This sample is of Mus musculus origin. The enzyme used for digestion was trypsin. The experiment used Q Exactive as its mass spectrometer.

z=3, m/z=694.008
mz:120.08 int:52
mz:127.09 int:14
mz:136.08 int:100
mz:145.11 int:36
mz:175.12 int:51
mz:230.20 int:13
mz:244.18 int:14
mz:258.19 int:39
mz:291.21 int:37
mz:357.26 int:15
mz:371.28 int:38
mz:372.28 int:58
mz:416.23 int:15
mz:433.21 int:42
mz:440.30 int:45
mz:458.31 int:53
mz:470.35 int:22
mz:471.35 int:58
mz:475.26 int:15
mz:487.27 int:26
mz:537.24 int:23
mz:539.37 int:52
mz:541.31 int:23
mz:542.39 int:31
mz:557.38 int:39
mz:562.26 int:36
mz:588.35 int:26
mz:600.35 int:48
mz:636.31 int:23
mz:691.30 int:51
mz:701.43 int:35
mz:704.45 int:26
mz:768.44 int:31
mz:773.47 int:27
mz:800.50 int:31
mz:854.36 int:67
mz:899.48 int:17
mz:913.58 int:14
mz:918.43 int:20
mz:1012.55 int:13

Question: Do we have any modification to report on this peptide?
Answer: Yes. On the peptide: an iTRAQ 4-plex tag on the N-terminus.

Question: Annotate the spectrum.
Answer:
175.12  y1
433.21  y4
562.26  y5
691.30  y6
854.36  y7
244.18  b1
357.26  b2
458.31  b3
557.38  b4
704.45  b5
440.30  b3-H2O
539.37  b4-H2O
773.47  b6-H2O
120.08  imm. F
136.08  imm. Y
145.11  intact tag

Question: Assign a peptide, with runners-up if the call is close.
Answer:
* (+144.10)-VITVFSASNYYEEGSNR (prob. 99%)

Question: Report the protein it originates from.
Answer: Serine/threonine-protein phosphatase with EF-hands 1 (Ppef1, O35655), residues 419 to 435.

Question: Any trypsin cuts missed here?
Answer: No missed sites.

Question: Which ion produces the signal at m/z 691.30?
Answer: m/z 691.30: y6, the last 6 residues (EEGSNR), charge 1+.